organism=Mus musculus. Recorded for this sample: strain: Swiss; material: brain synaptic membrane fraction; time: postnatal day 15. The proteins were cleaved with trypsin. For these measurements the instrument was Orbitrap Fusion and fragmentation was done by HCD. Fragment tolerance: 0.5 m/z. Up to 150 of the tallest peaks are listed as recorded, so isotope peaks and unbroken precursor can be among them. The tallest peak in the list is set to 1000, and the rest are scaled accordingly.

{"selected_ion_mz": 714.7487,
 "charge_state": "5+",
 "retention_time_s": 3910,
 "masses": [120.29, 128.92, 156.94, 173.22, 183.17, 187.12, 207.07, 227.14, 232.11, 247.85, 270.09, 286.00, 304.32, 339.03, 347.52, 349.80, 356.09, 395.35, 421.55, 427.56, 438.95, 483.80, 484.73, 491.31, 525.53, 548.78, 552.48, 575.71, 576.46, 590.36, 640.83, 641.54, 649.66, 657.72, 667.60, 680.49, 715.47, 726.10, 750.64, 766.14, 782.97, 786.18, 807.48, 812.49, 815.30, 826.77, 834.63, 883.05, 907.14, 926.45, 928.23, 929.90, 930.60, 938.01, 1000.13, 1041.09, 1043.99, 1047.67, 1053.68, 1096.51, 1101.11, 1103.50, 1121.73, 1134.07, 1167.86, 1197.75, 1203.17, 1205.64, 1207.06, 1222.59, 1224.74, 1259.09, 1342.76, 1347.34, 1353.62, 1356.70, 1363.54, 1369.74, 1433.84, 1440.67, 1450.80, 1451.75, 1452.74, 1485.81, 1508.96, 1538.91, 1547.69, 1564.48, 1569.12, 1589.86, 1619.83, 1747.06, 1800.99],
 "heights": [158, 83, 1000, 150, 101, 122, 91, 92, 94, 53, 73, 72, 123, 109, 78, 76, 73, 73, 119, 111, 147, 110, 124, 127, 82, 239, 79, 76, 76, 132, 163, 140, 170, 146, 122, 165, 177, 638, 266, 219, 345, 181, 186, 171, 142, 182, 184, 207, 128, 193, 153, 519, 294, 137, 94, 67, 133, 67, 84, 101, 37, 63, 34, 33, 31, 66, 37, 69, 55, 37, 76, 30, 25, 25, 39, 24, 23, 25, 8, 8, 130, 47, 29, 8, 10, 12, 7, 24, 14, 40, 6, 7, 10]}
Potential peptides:
- RLHSLSISSDTTADSFSSLNPEEQEALYMKGR (confidence 99%)
Chemical formula: C151H241N43O55S
Monoisotopic mass: 3568.7104 Da
Precursor error: -0.9 ppm
Bonds covered: 16 of 31
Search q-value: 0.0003
Protein match: Oxysterol-binding protein (Osbpl7, A2A716)
Location: 346-377
Organism: Mus musculus
Measured neutral mass: 3568.707 Da
Fragment annotation:
* 232.11 = y(2)
* 491.31 = y(4)
* 1224.74 = y(10)
* 1353.62 = y(11)
* 1450.80 = y(12)
* 726.10 = y(12)^2
* 883.05 = y(15)^2
* 926.45 = y(16)^2
* 1000.13 = y(17)^2
* 1043.99 = y(18)^2
* 270.09 = b(2)
* 247.85 = b(4)^2
* 304.32 = b(5)^2
* 807.48 = b(7)
* 1096.51 = b(10)
* 1197.75 = b(11)
* 1369.74 = b(13)
* 156.94 = y(1)-H2O
* 938.01 = b(18)-H2O^2
* 548.78 = b(10)^2 or y(9)^2
* 782.97 = b(22)^3 or y(13)^2
* 120.29 = immonium F
* 1451.75 = y(12)+i